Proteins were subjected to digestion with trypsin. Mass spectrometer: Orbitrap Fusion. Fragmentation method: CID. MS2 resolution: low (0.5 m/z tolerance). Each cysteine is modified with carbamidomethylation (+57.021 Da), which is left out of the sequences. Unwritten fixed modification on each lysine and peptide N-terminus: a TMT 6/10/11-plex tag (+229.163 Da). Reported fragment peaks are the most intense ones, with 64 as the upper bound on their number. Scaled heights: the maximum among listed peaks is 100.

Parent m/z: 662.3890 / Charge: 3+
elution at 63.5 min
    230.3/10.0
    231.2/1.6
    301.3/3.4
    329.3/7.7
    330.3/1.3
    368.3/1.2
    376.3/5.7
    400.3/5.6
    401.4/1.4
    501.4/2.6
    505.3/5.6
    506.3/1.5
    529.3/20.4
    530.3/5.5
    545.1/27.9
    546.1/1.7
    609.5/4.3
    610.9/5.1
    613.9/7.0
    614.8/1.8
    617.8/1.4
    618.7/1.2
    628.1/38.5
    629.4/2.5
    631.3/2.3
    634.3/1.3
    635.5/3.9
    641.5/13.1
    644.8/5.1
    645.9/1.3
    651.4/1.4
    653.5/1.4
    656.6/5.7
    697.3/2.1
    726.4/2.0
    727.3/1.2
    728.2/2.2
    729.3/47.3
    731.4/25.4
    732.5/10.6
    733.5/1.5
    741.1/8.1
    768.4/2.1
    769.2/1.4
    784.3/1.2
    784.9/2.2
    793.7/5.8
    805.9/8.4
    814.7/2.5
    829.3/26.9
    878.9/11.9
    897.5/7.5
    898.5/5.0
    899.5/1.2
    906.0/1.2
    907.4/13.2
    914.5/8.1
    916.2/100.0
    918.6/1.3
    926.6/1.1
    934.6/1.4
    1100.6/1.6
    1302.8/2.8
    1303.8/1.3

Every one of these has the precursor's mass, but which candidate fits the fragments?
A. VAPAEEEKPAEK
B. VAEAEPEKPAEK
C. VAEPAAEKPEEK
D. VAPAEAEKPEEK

Answer: C
b and y ions matched: 11 for A, 12 for B, 19 for C and 17 for D.

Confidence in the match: very strong, 99%
Peaks accounted for:
301.3	a1
329.3	b1
376.3	y1
400.3	b2
401.4	b2 iso1
501.4	a3
505.3	y2
506.3	y2 iso1
529.3	b3
530.3	b3 iso1
545.1	y5^2
609.5	y6^2
628.1	b8^2
644.8	y7^2
656.6	p-H2O^3
729.3	y9^2
731.4	y4
732.5	y4 iso1
741.1	b10^2
768.4	b6
793.7	y10^2
805.9	b11^2
829.3	y11^2
897.5	b7
898.5	b7 iso1